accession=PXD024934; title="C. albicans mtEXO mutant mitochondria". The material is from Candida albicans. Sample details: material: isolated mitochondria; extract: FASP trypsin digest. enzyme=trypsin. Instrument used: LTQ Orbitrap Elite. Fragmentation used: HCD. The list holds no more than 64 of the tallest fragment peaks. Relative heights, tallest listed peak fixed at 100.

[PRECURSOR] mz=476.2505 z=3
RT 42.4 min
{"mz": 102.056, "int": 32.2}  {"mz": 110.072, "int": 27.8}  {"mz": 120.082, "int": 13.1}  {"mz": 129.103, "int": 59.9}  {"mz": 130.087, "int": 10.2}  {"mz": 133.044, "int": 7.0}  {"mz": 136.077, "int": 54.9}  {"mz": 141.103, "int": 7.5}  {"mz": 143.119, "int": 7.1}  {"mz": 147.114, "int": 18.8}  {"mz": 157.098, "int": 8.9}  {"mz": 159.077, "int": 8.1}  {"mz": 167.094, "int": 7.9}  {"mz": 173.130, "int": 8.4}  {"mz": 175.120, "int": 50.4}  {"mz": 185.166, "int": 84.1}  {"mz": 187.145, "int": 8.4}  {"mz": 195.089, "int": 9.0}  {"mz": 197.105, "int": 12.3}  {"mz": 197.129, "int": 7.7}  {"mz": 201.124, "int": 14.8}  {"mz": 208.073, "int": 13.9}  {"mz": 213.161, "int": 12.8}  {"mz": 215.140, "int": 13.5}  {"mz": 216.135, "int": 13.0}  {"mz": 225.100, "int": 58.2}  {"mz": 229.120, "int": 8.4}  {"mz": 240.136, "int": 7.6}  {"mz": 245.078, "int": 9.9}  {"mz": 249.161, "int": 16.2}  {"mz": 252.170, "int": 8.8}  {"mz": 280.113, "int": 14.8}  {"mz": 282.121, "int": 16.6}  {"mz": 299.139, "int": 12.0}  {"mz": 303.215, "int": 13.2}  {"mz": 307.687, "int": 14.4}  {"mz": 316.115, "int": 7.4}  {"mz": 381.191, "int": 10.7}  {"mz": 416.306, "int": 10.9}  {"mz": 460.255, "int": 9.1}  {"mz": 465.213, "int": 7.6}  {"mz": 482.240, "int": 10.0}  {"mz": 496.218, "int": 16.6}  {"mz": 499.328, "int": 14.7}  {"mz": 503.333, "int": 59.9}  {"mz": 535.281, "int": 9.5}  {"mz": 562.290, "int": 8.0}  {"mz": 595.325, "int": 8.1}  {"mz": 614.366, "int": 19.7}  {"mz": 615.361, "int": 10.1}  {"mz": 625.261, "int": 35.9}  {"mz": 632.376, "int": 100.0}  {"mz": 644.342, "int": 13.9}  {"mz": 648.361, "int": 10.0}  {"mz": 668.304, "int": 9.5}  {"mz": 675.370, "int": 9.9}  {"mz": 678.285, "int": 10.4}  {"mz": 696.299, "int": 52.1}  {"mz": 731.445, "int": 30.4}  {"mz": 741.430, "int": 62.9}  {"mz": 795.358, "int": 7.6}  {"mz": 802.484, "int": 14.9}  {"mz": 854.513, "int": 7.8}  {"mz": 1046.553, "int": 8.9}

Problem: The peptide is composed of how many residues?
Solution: 13 residues long.

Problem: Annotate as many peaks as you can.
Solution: 632.38 y5+ | 129.10 internal-GV-CO | 503.33 y4+ | 225.10 b2+ | 696.30 b7+ | 175.12 y1+ | 625.26 b6+ | 102.06 E immonium | 731.45 y6+ | 110.07 H immonium | 614.37 y5-H2O+ | 496.22 b5+ | 282.12 b3+ | 802.48 y7+ | 201.12 internal-SL | 307.69 y5-H2O++ | 303.22 y2+ | 197.11 a2+ | 381.19 b4+ | 678.29 b7-H2O+ | 245.08 internal-DE | 668.30 a7+ | 195.09 internal-HG | 1046.55 y9+ | 157.10 internal-GV | 252.17 y4++ | 229.12 internal-VE | 173.13 internal-SL-CO | 167.09 internal-HG-CO | 316.12 internal-DEA

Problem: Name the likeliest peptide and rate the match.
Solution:
1) SHGVDEAVESLKR (confidence 0.99)

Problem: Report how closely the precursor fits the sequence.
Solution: The calculated value is m/z 476.2477, and the resulting error is +5.9 ppm.

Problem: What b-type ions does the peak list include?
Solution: b2, b3, b4, b5, b6 and b7.

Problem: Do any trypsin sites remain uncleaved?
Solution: 1; cleavage was missed after K12.

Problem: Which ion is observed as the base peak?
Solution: The ion observed at m/z 632.376 is y5+. It represents the last 5 residues (ESLKR), charge 1+.